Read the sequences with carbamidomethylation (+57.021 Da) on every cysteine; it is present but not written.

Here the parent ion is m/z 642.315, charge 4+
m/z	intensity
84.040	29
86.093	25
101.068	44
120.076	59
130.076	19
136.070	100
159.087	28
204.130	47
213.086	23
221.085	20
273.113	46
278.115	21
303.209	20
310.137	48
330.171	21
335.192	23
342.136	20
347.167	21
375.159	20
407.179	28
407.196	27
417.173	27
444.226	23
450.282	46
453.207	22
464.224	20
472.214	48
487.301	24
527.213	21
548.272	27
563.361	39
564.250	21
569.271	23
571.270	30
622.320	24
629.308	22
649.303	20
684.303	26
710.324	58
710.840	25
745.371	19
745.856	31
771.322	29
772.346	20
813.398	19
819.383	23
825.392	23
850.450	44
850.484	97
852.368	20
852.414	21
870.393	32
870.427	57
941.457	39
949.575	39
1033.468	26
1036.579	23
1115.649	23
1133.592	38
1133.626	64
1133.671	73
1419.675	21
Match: YGGPPPDSVYSGQQPSVGTEIFVGK
Confidence: high
PTMs: none | Monoisotopic mass: 2565.2387 Da | Matched intensity: 21% | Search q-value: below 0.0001 | Source protein: Heterogeneous nuclear ribonucleoprotein Q (SYNCRIP, O60506) | Protein positions: 144-168 | Protein's organism: Homo sapiens | Order not shown by the fragments: Y1-G3, S11-Q14, S16-V17, G18-E20, I21-K25
Explained peaks: 278.115 -> b3+; 375.159 -> b4+; 444.226 -> a5+; 472.214 -> b5+; 563.361 -> y5+; 569.271 -> b6+; 684.303 -> b7+; 771.322 -> b8+; 850.450 -> y8+; 870.393 -> b9+; 1033.468 -> b10+; 1036.579 -> y10+; 1133.626 -> y11+

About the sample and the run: Sample: Homo sapiens. Deep proteome profiling of a human induced pluripotent stem cell line by single-shot LC-MS/MS on a two-meter monolithic silica C18 capillary column without prefractionation. there are no experimental groups. Experimental condition: strain: 414C2 induced pluripotent stem cell line; material: cells. Digestion enzyme: trypsin. The spectra were recorded on TripleTOF 5600.